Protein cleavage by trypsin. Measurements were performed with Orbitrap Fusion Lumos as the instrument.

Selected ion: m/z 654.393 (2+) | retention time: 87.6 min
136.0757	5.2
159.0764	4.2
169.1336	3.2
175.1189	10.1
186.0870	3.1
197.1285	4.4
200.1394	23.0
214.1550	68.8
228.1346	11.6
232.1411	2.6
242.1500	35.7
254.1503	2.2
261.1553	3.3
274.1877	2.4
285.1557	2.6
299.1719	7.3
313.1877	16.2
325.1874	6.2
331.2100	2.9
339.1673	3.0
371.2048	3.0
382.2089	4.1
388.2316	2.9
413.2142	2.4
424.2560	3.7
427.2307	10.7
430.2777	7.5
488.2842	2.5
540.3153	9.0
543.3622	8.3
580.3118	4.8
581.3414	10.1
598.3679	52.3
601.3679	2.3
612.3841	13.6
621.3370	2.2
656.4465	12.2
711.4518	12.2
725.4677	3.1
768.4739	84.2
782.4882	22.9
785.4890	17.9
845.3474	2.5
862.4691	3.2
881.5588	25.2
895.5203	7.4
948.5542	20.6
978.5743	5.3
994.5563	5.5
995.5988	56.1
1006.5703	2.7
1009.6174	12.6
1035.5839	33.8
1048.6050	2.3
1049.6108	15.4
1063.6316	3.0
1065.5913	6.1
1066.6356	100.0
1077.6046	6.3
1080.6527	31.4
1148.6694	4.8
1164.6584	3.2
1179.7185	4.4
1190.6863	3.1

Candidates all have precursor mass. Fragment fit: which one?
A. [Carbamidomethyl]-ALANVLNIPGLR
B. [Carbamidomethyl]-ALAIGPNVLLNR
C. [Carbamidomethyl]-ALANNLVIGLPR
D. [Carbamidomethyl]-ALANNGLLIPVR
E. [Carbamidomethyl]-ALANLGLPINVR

Best fit: E

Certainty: probable, 85%
Explained peaks:
1066.6356 → y10
768.4739 → y7
214.1550 → a2
995.5988 → y9
598.3679 → y5
242.1500 → b2
881.5588 → y8
200.1394 → int. NL-CO
313.1877 → b3
1049.6108 → y10-NH3
711.4518 → y6
228.1346 → int. NL
427.2307 → b4
581.3414 → y5-NH3
175.1189 → y1
540.3153 → b5
299.1719 → int. LAN
325.1874 → int. PIN
978.5743 → y9-NH3
580.3118 → b6-NH3
1179.7185 → y11
424.2560 → int. PINV
186.0870 → int. AN
371.2048 → y3-NH3
388.2316 → y3
285.1557 → int. NLG
274.1877 → y2